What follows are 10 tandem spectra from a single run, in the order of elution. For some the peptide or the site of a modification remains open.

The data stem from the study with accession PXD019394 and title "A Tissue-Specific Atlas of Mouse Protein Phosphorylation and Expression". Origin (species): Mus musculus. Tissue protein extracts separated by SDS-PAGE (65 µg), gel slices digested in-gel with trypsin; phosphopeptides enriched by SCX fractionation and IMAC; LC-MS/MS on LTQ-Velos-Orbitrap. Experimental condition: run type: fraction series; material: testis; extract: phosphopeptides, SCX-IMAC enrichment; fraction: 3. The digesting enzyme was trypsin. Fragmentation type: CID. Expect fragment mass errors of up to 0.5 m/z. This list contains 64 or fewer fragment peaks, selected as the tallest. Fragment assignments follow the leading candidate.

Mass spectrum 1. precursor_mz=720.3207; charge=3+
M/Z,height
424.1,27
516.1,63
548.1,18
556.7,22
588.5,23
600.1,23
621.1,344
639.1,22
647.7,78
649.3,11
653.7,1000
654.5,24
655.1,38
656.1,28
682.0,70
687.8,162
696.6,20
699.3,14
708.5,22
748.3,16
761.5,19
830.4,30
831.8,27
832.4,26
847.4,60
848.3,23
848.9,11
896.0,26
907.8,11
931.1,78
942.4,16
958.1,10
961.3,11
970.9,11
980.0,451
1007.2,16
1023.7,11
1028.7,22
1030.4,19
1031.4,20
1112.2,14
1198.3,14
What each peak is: 847.4 y7, 600.1 y10++, 831.8 y14++, 896.0 y15++, 980.0 y17++, 653.7 y17+++, 931.1 y17-H3PO4++, 621.1 y17-H3PO4+++, 516.1 b10-H3PO4++, 687.8 parent-H3PO4+++
Peptide call: LSPAKS[+79.9663]PSLS[+79.9663]PSPPS[+79.9663]PIEK 70%; or LSPAKS[+79.9663]PSLS[+79.9663]PS[+79.9663]PPSPIEK 15%; or LSPAKS[+79.9663]PSLSPS[+79.9663]PPS[+79.9663]PIEK 5%
These differ only in where the modification sits.

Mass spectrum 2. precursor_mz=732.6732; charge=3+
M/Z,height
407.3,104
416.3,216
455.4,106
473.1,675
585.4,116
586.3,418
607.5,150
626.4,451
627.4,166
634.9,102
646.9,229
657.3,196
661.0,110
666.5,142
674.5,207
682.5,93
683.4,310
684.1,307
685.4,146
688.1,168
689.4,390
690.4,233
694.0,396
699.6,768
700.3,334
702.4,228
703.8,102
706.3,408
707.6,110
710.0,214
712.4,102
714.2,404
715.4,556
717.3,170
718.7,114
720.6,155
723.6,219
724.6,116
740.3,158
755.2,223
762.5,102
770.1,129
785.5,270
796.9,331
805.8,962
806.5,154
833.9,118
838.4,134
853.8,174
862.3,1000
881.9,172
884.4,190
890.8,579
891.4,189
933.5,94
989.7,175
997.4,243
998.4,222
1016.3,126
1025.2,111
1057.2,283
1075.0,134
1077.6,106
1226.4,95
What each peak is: 416.3 y4, 473.1 y5, 586.3 y6, 785.5 y8, 585.4 b10++, 1226.4 b11, 706.3 b13++, 805.8 b15++, 862.3 b16++, 838.4 y9-H2O, 796.9 b15-H2O++, 657.3 y7 or b13-H3PO4++, 890.8 b17++ or b18-H3PO4++, 700.3 parent-H3PO4+++
Peptide call: TVLAS[+79.9663]ETEEEGNAQALGPTAK 60%; or T[+79.9663]VLASETEEEGNAQALGPTAK 20%; or TVLASET[+79.9663]EEEGNAQALGPTAK 10%
These differ only in where the modification sits.

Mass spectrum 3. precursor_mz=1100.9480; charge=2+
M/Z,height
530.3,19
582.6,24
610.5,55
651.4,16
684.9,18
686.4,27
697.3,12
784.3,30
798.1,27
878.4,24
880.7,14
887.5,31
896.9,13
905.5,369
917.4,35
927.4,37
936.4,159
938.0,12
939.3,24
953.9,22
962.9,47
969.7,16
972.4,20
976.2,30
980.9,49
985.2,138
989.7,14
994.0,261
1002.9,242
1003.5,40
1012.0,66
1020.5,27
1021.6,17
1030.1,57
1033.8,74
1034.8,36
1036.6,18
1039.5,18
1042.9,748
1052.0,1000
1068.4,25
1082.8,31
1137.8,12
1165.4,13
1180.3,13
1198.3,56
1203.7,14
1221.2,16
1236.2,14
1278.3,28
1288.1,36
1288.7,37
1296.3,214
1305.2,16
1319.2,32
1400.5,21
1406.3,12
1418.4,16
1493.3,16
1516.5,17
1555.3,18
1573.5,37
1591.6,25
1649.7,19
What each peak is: 784.3 y7, 985.2 y17++, 686.4 y7-H3PO4, 936.4 y17-H3PO4++, 1039.5 b10-H3PO4, 1400.5 b12-NH3, 1573.5 b14-H3PO4, 1052.0 parent-H3PO4++
Peptide call: AC[+57.0215]PDLQLS[+79.9663]ATS[+79.9663]ISS[+79.9663]GPTKK 40%; or AC[+57.0215]PDLQLS[+79.9663]ATS[+79.9663]ISSGPT[+79.9663]KK 35%; or AC[+57.0215]PDLQLS[+79.9663]ATS[+79.9663]IS[+79.9663]SGPTKK 5%
These differ only in where the modification sits.

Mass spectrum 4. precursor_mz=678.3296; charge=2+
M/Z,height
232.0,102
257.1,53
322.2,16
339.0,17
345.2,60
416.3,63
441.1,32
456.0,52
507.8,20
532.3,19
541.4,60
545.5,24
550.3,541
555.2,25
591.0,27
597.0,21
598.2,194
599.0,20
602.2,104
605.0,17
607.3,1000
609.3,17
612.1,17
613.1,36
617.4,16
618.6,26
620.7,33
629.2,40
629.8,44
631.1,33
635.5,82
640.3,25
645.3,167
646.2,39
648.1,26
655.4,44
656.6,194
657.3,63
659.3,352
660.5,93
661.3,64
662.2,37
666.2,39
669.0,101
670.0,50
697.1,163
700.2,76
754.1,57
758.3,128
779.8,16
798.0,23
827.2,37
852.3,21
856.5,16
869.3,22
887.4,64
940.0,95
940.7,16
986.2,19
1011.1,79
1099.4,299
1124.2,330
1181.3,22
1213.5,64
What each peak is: 232.0 y2, 345.2 y3, 416.3 y4, 602.2 y6, 659.3 y7, 758.3 y8, 887.4 y9, 1099.4 y11, 550.3 y11++, 1213.5 y12, 607.3 y12++, 257.1 b2, 598.2 b5, 697.1 b6, 754.1 b7, 1124.2 b11, 869.3 y9-H2O, 441.1 a4, 669.0 parent-H2O++
Peptide call: [+43.0058]-VNPDEVGGEALGR 90%
Bond coverage: 9 of 12 | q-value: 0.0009

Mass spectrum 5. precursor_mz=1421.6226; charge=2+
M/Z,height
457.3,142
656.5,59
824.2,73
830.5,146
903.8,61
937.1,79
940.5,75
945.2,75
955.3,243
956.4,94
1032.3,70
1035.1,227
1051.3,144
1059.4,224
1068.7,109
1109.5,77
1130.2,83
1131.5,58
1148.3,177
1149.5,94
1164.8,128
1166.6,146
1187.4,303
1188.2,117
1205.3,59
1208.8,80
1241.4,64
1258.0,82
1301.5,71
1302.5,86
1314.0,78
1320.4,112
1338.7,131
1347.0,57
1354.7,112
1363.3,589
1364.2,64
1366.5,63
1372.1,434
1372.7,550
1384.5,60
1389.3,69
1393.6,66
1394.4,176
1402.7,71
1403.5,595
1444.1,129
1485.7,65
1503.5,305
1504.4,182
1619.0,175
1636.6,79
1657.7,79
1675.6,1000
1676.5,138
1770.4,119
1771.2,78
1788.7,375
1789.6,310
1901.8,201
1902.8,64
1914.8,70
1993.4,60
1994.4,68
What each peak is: 457.3 y4, 830.5 y7, 945.2 y8, 1059.4 y9, 1130.2 y10, 1187.4 y11, 1301.5 y12, 1402.7 y13, 1503.5 y14, 1675.6 y16, 1788.7 y17, 1901.8 y18, 1314.0 y25++, 940.5 b9, 1166.6 b11, 1338.7 b13, 1384.5 y13-H2O, 1485.7 y14-H2O, 1657.7 y16-H2O, 1208.8 y24-H3PO4++, 656.5 b7-H3PO4, 824.2 b8-NH3, 955.3 b10-H3PO4, 1068.7 b11-H3PO4, 1148.3 b11-H2O, 1320.4 b13-H2O, 1636.6 b16-H2O, 1372.1 parent-H3PO4++, 956.4 b10-H3PO4 isotope, 1149.5 b11-H2O isotope, 1504.4 y14 isotope, 1676.5 y16 isotope, 1789.6 y17 isotope, 1902.8 y18 isotope
Peptide call: LTLSGS[+79.9663]DSVILGDTTNGANDEEDGQPR isolated at M+1 45%; or LTLS[+79.9663]GSDSVILGDTTNGANDEEDGQPR isolated at M+1 25%; or LTLSGSDS[+79.9663]VILGDTTNGANDEEDGQPR isolated at M+1 20%
These differ only in where the modification sits.

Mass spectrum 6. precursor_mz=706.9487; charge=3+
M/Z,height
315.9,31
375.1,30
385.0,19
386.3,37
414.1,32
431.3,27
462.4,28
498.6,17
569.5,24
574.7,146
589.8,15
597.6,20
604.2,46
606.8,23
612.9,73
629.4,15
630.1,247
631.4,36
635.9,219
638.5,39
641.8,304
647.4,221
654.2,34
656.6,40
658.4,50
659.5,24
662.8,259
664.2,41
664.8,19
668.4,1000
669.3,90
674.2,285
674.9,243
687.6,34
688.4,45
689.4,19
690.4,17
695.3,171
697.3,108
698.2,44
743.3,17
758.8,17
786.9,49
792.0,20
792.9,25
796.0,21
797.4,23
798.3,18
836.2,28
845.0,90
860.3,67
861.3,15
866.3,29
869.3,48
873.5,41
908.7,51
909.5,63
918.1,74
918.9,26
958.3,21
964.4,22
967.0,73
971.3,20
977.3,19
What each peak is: 462.4 y4, 630.1 y6, 797.4 y7, 964.4 y8, 574.7 y10++, 658.4 y11++, 845.0 y15++, 967.0 y17++, 431.3 b3, 971.3 b8, 866.3 y8-H3PO4, 796.0 y15-H3PO4++, 869.3 y16-H3PO4++, 873.5 b8-H3PO4, 674.2 parent-H3PO4+++
Peptide call: WPFSGKTS[+79.9663]PSS[+79.9663]S[+79.9663]PASLSR 25%; or WPFS[+79.9663]GKTSPSS[+79.9663]S[+79.9663]PASLSR 25%; or WPFSGKTS[+79.9663]PS[+79.9663]SS[+79.9663]PASLSR 20%; or WPFS[+79.9663]GKTSPS[+79.9663]SS[+79.9663]PASLSR 10%
These differ only in where the modification sits.

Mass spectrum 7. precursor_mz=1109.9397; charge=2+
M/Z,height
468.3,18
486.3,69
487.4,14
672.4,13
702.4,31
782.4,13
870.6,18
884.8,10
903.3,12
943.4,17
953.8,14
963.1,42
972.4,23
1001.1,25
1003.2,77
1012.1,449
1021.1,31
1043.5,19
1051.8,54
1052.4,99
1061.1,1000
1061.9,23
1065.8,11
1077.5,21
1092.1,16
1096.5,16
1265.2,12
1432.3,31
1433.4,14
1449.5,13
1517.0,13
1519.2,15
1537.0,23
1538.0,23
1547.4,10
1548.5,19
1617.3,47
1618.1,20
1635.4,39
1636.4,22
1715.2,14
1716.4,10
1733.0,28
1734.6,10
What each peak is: 486.3 y5, 702.4 y7, 1432.3 y13, 1001.1 y18++, 943.4 y10-H3PO4, 1449.5 y14-H3PO4, 1548.5 y15-H3PO4, 1635.4 b15-H3PO4, 1061.1 parent-H3PO4++, 487.4 y5 isotope, 1433.4 y13 isotope, 1636.4 b15-H3PO4 isotope
Peptide call: FALLQVDS[+79.9663]GS[+79.9663]GS[+79.9663]DSEPGKGK 55%; or FALLQVDS[+79.9663]GS[+79.9663]GSDS[+79.9663]EPGKGK 25%; or FALLQVDS[+79.9663]GSGS[+79.9663]DS[+79.9663]EPGKGK 5%
These differ only in where the modification sits.

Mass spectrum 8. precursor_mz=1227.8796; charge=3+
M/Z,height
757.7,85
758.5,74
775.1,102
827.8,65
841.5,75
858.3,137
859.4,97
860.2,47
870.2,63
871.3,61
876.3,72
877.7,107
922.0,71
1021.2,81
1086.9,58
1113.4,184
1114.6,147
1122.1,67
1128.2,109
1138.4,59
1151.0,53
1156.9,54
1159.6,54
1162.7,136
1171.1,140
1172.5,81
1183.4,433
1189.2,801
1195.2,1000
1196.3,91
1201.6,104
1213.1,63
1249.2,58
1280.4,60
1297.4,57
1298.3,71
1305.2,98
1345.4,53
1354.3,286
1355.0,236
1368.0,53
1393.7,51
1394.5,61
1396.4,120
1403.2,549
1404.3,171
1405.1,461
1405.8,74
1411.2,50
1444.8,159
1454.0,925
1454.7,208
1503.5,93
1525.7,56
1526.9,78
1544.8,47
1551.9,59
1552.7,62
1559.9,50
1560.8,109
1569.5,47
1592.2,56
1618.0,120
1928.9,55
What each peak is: 858.3 y8, 1113.4 y11, 1280.4 y12, 827.8 y15++, 877.7 y16++, 1021.2 y19++, 1355.0 y24++, 1403.2 y25++, 1454.0 y26++, 1503.5 y27++, 1559.9 y28++, 1171.1 y31+++, 775.1 b7, 876.3 b8, 1249.2 y23-H3PO4++, 1345.4 y24-H2O++, 1405.1 y26-H3PO4++, 1928.9 b18-H3PO4, 1086.9 b20-H3PO4++, 1618.0 y29++ or b29-H2O++, 1195.2 parent-H3PO4+++, 859.4 y8 isotope
Peptide call: VAEFN[+0.9840]NVTPLS[+79.9663]EEEVTSVKDMS[+79.9663]PSAETEAPLAK isolated at M+1 50%; or VAEFNN[+0.9840]VTPLS[+79.9663]EEEVTSVKDMS[+79.9663]PSAETEAPLAK isolated at M+1 40%

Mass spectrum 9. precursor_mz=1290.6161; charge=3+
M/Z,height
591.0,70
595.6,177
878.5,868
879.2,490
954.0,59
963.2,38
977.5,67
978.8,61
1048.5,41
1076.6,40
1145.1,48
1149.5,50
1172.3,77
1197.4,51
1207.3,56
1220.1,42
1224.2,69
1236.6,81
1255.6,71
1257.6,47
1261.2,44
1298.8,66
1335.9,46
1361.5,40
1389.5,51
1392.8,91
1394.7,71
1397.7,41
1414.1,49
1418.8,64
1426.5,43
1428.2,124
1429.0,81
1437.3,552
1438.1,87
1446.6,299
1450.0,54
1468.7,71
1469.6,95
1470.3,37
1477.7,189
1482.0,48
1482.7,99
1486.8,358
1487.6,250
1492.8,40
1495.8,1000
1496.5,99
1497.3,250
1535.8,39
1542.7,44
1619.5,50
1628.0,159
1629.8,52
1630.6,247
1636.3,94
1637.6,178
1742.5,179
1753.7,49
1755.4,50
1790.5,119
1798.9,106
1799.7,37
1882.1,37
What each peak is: 595.6 y5, 878.5 y8, 977.5 y9, 1048.5 y10, 1149.5 y11, 1236.6 y12, 1335.9 y13, 1450.0 y29++, 1630.6 y32++, 1495.8 b30++, 1637.6 b33++, 1742.5 b35++, 1418.8 y14-H2O, 1361.5 b28-H3PO4++, 1437.3 b29-H2O++, 1486.8 b30-H2O++
Peptide call: ETGGTYPPS[+79.9663]PPPHSS[+79.9663]PTPAATVAATVSTAVPGEPLLPR isolated at M+2 25%; or ETGGTYPPS[+79.9663]PPPHSSPT[+79.9663]PAATVAATVSTAVPGEPLLPR isolated at M+2 15%; or ETGGTYPPS[+79.9663]PPPHS[+79.9663]SPTPAATVAATVSTAVPGEPLLPR isolated at M+2 5%
These differ only in where the modification sits.

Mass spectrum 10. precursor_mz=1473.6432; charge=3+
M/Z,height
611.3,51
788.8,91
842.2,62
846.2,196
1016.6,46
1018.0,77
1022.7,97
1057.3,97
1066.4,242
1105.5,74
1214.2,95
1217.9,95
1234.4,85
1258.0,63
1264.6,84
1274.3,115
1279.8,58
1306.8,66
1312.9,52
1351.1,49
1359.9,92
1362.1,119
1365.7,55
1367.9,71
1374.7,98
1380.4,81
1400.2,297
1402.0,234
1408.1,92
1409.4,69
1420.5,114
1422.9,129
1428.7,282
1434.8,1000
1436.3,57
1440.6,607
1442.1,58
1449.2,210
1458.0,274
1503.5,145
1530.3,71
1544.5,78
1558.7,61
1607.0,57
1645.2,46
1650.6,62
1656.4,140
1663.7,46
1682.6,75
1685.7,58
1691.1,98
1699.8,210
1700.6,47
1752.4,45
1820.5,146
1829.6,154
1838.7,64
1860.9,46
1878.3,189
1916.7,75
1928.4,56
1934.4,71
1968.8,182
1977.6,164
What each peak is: 611.3 y5, 1380.4 y11, 846.2 y14++, 1022.7 y17++, 1066.4 y18++, 1359.9 y24++, 1458.0 y26++, 1656.4 y30++, 1878.3 y34++, 1977.6 y36++, 1367.9 y37+++, 1374.7 b13, 1503.5 b14, 1105.5 y9-H2O, 1234.4 y10-NH3, 1351.1 y24-H2O++, 1449.2 y26-H2O++, 1530.3 y28-H3PO4++, 1650.6 y31-H3PO4++, 1928.4 y36-H3PO4++, 1420.5 b28-H3PO4++, 1663.7 b32-H3PO4++, 1699.8 b16 or y31++, 1829.6 y34-H3PO4++ or y33++, 1968.8 y36-NH3++ or y36-H2O++, 1440.6 parent-H3PO4+++
Peptide call: TSEFPTPLFSGPLEPVAC[+57.0215]GSVISEGS[+79.9663]PLTEQEESS[+79.9663]PSHDR isolated at M+1 50%; or TSEFPTPLFSGPLEPVAC[+57.0215]GSVISEGS[+79.9663]PLTEQEES[+79.9663]SPSHDR isolated at M+1 15%; or TSEFPTPLFSGPLEPVAC[+57.0215]GSVIS[+79.9663]EGSPLTEQEESS[+79.9663]PSHDR isolated at M+1 10%
These differ only in where the modification sits.